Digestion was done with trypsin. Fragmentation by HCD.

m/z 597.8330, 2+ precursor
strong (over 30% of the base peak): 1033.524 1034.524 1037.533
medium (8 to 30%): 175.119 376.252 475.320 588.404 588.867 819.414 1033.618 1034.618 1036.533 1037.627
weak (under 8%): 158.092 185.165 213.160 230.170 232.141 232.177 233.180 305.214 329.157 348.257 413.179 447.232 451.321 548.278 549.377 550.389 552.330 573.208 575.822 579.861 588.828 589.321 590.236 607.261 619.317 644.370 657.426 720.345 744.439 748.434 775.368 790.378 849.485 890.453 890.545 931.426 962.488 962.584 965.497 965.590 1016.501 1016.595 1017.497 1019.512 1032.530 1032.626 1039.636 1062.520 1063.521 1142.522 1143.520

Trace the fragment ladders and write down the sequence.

Precursor at m/z 597.8330 and 2+, hence neutral mass 1193.651 Da.

y-ion series, C-terminus onward, starting at 19.018 (water plus a proton):
y1 175.119: +156.101 = R
y2 232.141: +57.022 = G
y4 447.232: +215.091 = possibly N + T, or Q + S (order not shown)
y5 607.261: +160.029 = C(+57.02)
y6 720.345: +113.084 = L/I
y7 819.414: +99.069 = V
What is left from the last y ion to MH+: 375.24 = A with the terminal +304.21

The b-ion series, read from the N-terminus, with a start of 1.007 (one proton):
b1 376.252: +375.245 = A with the terminal +304.21
b2 475.320: +99.068 = V
b3 588.404: +113.084 = L/I
b4 748.434: +160.030 = C(+57.02)
b5 849.485: +101.051 = T
The whole peptide (MH+ - H2O) lies 327.16 above the last b ion, matching residues not identified by this step

Across the two ladders, b 849.485 to the complement of y 232.141: 114.04 = N

The peptide assignment is (+304.21)-AVIC(+57.02)TNGR, for which the calculated mass is 1193.651 Da. Caveat: nothing in these steps tells L from I.

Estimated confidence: 0.99
Peaks accounted for: 158.092 y1-NH3, 175.119 y1, 232.141 y2, 305.214 intact tag, 329.157 y3-NH3, 348.257 a1, 376.252 b1, 447.232 y4, 475.320 b2, 588.404 b3, 588.828 prec-H2O^2, 589.321 prec-NH3^2, 590.236 y5-NH3, 607.261 y5, 720.345 y6, 748.434 b4, 819.414 y7, 849.485 b5